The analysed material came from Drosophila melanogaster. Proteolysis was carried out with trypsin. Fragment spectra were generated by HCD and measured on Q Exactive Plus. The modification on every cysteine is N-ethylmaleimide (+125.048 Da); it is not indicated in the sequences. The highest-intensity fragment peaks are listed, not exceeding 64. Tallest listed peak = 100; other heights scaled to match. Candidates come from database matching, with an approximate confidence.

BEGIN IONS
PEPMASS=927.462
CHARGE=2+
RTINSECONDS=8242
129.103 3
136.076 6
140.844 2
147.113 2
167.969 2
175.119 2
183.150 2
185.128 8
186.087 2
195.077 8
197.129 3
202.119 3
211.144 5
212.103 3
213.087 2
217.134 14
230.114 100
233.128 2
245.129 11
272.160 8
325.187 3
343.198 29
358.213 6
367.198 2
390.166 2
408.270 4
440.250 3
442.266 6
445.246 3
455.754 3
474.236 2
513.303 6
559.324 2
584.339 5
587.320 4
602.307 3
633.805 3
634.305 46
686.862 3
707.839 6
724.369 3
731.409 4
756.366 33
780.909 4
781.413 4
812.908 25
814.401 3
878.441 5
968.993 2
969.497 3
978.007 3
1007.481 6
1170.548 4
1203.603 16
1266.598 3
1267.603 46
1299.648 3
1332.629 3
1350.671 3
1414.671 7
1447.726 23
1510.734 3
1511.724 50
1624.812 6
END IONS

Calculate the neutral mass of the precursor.
Mass (neutral) 1852.909 Da, computed as (m/z − 1.00728) × 2.

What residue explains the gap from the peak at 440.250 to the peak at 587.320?
Subtraction gives 147.070, which matches the residue mass of phenylalanine (F) (147.068).

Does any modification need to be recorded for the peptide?
Yes: oxidation on M9 and a heavy SILAC label on R16.

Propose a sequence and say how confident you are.
TQLPFPYEM[+15.9949]FAAGISR[+10.0083] (99%)

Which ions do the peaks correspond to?
immonium Y at 136.076; int(LP-CO) at 183.150; y1+ at 185.128; a2+ at 202.119; int(LP) at 211.144; b2-H2O+ at 212.103; b2-NH3+ at 213.087; int(PF-CO) at 217.134; b2+ at 230.114; int(PF) at 245.129; y2+ at 272.160; b3-H2O+ at 325.187; b3+ at 343.198; int(LPF) at 358.213; int(PYE) at 390.166; b4+ at 440.250; y4+ at 442.266; y5+ at 513.303; a5+ at 559.324; y6+ at 584.339; b5+ at 587.320; y11-CH4SO++ at 602.307; y11++ at 634.305; y12++ at 707.839; y13-CH4SO++ at 724.369; y7+ at 731.409; y13++ at 756.366; y14-CH4SO++ at 780.909; y14-CH4SO++ 13C at 781.413; y14++ at 812.908; y8+ at 878.441; y9+ at 1007.481; y10+ at 1170.548; y11-CH4SO+ at 1203.603; y11+ at 1267.603; y12-CH4SO+ at 1350.671; y12+ at 1414.671; y13-CH4SO+ at 1447.726; y13+ at 1511.724; y14+ at 1624.812

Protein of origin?
Protein misato (mst, O01939), residues 475 to 490.